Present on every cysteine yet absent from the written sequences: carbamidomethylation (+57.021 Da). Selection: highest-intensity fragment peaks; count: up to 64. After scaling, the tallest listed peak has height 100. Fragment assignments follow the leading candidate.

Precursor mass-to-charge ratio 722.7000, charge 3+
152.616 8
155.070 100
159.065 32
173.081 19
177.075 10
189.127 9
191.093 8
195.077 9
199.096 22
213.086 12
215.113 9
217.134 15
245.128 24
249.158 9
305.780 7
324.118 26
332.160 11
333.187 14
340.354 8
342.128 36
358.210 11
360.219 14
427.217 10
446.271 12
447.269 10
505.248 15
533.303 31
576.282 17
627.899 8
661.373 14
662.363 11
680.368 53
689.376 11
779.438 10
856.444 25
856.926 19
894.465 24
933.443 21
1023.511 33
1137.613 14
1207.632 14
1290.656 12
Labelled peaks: y3+ (333.187); y4+ (446.271); y5+ (533.303); y6+ (680.368); y7+ (779.438); y8+ (894.465); y9+ (1023.511); y11+ (1207.632); y15++ (856.444); b2+ (213.086); b3+ (342.128); y2-NH3+ (215.113); y6-H2O+ (662.363); b2-H2O+ (195.077); b3-H2O+ (324.118); int PF-CO (217.134); int PF (245.128); int LM(+15.99)A (332.160); int LPF (358.210); int PFLM(+15.99) (505.248); int PFLM(+15.99)A (576.282)
Sequence: (-17.03)-QTELPFLM(+15.99)AIEDVFSITGR 0.99
Mods: cyclisation to pyroglutamate on the N-terminus and oxidation on M8; Monoisotopic mass: 2165.0715 Da; Error: +3.1 ppm; Share of listed intensity explained: 53%; Backbone bonds with an ion: 11 of 18; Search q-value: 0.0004

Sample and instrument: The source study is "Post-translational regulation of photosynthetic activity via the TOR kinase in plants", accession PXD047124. The sample comes from Nicotiana benthamiana. Digestion enzyme: trypsin. The instrument in this experiment was Q Exactive; ions were fragmented by HCD.